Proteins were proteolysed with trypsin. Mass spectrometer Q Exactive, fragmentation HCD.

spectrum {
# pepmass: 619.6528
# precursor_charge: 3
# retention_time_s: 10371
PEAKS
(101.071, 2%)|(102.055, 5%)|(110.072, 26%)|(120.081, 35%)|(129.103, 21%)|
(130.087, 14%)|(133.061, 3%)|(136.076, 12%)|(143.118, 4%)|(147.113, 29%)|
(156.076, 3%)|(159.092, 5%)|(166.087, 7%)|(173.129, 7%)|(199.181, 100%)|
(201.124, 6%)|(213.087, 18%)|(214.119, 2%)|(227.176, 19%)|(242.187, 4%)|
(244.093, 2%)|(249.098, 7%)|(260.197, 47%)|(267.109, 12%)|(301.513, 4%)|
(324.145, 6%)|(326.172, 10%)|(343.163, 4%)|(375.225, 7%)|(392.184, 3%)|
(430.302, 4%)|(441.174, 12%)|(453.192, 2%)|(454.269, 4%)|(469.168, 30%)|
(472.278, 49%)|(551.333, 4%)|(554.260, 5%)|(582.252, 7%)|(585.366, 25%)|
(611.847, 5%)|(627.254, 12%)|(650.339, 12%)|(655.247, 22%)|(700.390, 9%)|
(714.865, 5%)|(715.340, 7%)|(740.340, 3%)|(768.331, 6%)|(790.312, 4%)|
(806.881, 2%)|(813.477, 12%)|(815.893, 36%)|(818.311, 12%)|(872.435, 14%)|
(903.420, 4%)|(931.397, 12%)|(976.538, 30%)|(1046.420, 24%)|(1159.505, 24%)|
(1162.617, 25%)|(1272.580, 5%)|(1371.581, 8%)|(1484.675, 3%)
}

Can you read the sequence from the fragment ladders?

Precursor at m/z 619.6528 and 3+, hence neutral mass 1855.937 Da.

y series read C-terminus first; origin at water plus a proton (19.018):
y1 147.113: +128.095 = K
y2 260.197: +113.084 = L/I
y3 375.225: +115.028 = D
y4 472.278: +97.053 = P
y5 585.366: +113.088 = L/I
y6 700.390: +115.024 = D
y7 813.477: +113.087 = L/I
y8 976.538: +163.061 = Y
y9 1162.617: +186.079 = W
From the end of the y ladder to the whole peptide (MH+): 694.33 = unidentified residues

Putting the steps together: [694.33 Da]WYLDLPDLK. This is not a full sequence. Each L may be isoleucine.

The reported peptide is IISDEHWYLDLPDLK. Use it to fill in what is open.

694.33 = IISDEH (calculated 694.329)
Its calculated mass is 1855.936 Da, and the precursor gives 1855.937.

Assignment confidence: 99%
Peak labels:
147.113	y1
260.197	y2
375.225	y3
472.278	y4
585.366	y5
700.390	y6
813.477	y7
976.538	y8
1162.617	y9
650.339	y10++
714.865	y11++
815.893	y13++
872.435	y14++
227.176	b2
129.103	y1-H2O
130.087	y1-NH3
242.187	y2-H2O
454.269	y4-H2O
806.881	y13-H2O++
199.181	a2
173.129	int IS-CO
201.124	int IS
213.087	int PD
249.098	int EH-H2O
267.109	int EH
324.145	int HW
326.172	int DLP
392.184	int YLD
453.192	int EHW
469.168	int SDEH
102.055	E immonium
110.072	H immonium
136.076	Y immonium
159.092	W immonium